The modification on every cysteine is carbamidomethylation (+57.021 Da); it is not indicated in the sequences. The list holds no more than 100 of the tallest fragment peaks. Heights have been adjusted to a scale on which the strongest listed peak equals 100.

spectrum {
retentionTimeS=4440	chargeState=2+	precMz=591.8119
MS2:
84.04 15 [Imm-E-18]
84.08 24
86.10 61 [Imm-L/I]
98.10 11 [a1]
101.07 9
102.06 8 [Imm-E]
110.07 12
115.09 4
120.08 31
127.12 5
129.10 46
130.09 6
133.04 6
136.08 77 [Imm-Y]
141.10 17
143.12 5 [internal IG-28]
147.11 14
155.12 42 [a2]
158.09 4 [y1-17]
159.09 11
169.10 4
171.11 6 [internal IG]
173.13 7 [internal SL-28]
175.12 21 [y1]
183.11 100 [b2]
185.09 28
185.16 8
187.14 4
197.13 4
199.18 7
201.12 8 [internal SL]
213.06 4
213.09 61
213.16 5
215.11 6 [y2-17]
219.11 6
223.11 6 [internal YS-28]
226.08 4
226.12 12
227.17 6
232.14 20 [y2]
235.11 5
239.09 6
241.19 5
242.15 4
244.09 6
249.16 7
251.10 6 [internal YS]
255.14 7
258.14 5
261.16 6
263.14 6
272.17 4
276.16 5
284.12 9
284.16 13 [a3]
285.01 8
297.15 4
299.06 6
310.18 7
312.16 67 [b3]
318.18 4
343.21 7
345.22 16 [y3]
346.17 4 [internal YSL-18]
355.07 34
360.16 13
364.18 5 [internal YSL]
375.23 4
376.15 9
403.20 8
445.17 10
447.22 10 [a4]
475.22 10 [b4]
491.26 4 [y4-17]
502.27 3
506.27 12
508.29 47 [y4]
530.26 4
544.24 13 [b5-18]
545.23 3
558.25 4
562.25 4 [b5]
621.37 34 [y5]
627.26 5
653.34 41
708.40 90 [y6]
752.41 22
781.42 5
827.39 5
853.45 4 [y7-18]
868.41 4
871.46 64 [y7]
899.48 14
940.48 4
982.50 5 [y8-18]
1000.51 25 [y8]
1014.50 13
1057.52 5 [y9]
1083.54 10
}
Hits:
  (+26)-VGEYSLYIGR 85%
PTMs: an acetaldehyde adduct on the N-terminus | Monoisotopic mass: 1181.6081 Da | Error: +1.0 ppm | Intensity explained: 55% | Bonds covered: 9 of 9 | Organism: Homo sapiens

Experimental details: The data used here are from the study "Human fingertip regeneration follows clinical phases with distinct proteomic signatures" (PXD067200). Sample species: Homo sapiens. Recorded for this sample: material: wound fluid; clinical group: fingertip amputation wound; treatment: silicone finger cap. Cleaved with trypsin. The mass spectrometer was Q Exactive HF.